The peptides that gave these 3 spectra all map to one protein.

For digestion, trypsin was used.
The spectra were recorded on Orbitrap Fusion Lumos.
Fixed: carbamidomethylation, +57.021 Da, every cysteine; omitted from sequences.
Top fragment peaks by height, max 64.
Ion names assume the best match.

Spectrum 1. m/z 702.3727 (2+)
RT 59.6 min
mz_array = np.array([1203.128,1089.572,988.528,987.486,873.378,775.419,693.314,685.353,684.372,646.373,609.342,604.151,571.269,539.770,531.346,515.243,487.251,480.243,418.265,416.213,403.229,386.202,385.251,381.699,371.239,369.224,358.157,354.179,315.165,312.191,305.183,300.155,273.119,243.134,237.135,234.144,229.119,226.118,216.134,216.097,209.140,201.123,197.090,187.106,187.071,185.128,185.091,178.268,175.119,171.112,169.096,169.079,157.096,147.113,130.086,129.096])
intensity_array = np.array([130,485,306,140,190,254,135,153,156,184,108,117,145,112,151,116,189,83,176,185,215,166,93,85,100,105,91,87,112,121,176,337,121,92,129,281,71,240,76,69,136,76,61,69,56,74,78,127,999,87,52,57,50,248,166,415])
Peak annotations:
y1-17	130.086
y1	147.113
b2	187.071
y2-18	216.134
y2	234.144
y3	305.183
b3	315.165
int EDI	358.157
b4	416.213
y4	418.265
y5	531.346
y11(2+)	609.342
y6	646.373
y7	775.419
y9	988.528
y10	1089.572
Leading candidate: ADKTNVEDILASK [99%]

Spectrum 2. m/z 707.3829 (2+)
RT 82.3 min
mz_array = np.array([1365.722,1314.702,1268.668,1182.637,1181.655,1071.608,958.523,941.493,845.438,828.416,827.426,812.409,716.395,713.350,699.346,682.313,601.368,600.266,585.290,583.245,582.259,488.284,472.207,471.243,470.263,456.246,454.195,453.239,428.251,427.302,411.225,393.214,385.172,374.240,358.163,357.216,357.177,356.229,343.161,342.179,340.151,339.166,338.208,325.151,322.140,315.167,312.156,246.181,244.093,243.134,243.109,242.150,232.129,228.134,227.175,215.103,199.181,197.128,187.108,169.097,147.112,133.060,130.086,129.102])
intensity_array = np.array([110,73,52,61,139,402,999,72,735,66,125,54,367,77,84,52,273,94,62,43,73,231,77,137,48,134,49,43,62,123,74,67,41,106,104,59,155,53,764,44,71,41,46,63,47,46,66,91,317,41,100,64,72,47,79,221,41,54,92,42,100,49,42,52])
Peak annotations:
y1-18	129.102
y1-17	130.086
y1	147.112
a2	187.108
int LL-28	199.181
b2	215.103
int LL	227.175
int LN	228.134
int QL	242.150
int NQ	243.109
int LE	243.134
int DQ	244.093
y2	246.181
a3	315.167
b3-18	325.151
int LED-18	340.151
int NQV	342.179
b3	343.161
y3-18	356.229
int DQL	357.177
y3-17	357.216
int LED	358.163
y3	374.240
a4	428.251
b4	456.246
int DQLL	470.263
int LLED	471.243
int EDLN	472.207
y4	488.284
y5	601.368
y6	716.395
y7-18	827.426
y7-17	828.416
y7	845.438
y8-17	941.493
y8	958.523
y9	1071.608
y10-18	1181.655
y10-17	1182.637
y11	1314.702
Leading candidate: VDQLLEDLNQVK [99%]

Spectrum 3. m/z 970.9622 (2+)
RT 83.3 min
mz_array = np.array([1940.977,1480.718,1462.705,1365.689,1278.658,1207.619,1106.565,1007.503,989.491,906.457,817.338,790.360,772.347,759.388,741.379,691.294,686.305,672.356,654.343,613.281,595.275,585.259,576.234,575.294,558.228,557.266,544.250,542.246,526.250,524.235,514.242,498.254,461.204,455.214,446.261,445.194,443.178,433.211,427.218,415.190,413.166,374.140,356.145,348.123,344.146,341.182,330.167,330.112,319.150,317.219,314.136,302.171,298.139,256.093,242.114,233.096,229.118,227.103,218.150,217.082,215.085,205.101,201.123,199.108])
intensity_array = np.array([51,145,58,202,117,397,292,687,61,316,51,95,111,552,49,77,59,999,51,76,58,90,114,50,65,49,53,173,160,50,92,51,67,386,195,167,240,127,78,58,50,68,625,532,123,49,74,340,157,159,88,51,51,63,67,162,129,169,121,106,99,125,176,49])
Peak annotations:
int PE-28	199.108
y2-17	201.123
a2	205.101
b2-18	215.085
int TD	217.082
y2	218.150
int PE	227.103
int DL	229.118
b2	233.096
int TVT	302.171
int SPE	314.136
y3	317.219
b3-18	330.112
int TDL	330.167
int DLD	344.146
b3	348.123
int PEE	356.145
a4	433.211
int SPEE	443.178
int TDLD	445.194
y4	446.261
int PEEV	455.214
b4	461.204
int PEEVA	526.250
b5-18	558.228
b5	576.234
y6-18	654.343
y6	672.356
y7-18	741.379
y7	759.388
b8-18	817.338
y8	906.457
y9-18	989.491
y9	1007.503
y10	1106.565
y11	1207.619
y12	1278.658
y13	1365.689
y14-18	1462.705
y14	1480.718
Leading candidate: MTDLDSATVTFSPEEVAK [99%]

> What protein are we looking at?
DUF4795 domain-containing protein (g.27942, A0A1B6GVF0, Cuerna arida).

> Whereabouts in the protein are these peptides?
MTDLDSATVTFSPEEVAK (38-55), VDQLLEDLNQVK (93-104), ADKTNVEDILASK (294-306).

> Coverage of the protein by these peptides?
Out of 329 residues, 43; that is 13%.